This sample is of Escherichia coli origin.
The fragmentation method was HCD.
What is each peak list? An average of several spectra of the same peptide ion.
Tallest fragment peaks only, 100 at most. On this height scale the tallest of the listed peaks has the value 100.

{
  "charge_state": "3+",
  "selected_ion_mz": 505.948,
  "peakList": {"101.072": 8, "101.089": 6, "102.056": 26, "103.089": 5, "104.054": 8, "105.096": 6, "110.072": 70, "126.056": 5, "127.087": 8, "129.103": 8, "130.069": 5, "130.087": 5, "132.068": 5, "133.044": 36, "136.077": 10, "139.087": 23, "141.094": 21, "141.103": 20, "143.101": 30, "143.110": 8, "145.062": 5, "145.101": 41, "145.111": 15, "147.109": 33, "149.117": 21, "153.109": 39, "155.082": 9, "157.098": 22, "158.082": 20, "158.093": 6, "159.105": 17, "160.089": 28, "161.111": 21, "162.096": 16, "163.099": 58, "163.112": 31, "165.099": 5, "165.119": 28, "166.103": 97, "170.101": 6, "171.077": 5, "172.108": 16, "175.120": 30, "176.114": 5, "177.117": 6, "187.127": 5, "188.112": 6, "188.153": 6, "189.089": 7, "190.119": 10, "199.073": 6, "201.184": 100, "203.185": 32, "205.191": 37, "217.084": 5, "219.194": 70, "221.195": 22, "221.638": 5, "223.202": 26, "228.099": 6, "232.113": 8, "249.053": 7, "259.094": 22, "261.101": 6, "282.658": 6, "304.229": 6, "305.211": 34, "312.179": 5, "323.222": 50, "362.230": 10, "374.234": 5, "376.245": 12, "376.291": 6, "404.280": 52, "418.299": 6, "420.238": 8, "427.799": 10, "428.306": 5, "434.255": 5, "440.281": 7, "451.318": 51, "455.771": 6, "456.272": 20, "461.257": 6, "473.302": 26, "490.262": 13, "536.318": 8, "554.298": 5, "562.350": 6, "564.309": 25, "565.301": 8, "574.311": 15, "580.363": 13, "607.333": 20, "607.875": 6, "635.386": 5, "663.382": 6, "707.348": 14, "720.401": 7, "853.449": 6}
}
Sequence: [+304.2054]-VC[+57.0215]VGSEEK[+304.2054] - highly likely
PTMs: an iTRAQ 8-plex tag on the N-terminus, carbamidomethylation on C2 and an iTRAQ 8-plex tag on K8
Backbone bonds with an ion: 6 of 7
From protein: Glutathione reductase (gor, P06715)
Species: Escherichia coli
Order not fixed by the main ion series: S5-E6
Interpreted peaks: imm E = 102.06, imm C(cam) = 133.04, tag ion = 305.21, a1 = 376.29, b1 = 404.28, y1 = 451.32, a2 = 536.32, y2-H2O = 562.35, b2 = 564.31, y2 = 580.36, a3 = 635.39, b3 = 663.38, b4 = 720.40, y5 = 853.45